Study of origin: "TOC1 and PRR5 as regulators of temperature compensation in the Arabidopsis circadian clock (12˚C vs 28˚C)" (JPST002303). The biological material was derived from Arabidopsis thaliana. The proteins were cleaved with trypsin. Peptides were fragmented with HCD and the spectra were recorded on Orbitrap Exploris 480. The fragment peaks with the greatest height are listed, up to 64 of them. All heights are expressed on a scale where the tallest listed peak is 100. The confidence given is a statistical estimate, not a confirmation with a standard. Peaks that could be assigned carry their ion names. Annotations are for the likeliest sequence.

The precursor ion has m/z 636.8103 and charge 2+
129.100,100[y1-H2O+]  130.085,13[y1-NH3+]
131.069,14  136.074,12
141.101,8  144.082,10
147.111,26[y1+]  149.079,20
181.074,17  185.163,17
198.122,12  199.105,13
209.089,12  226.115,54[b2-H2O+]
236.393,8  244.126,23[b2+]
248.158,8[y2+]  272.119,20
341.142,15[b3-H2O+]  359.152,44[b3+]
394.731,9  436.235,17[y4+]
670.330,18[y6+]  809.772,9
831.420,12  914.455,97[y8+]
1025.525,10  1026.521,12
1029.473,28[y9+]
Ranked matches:
1) DKDPFSFTSTK (99%)
Modifications: none
Precursor error: +2.1 ppm
Explained intensity: 67%
Neutral mass: 1271.606 Da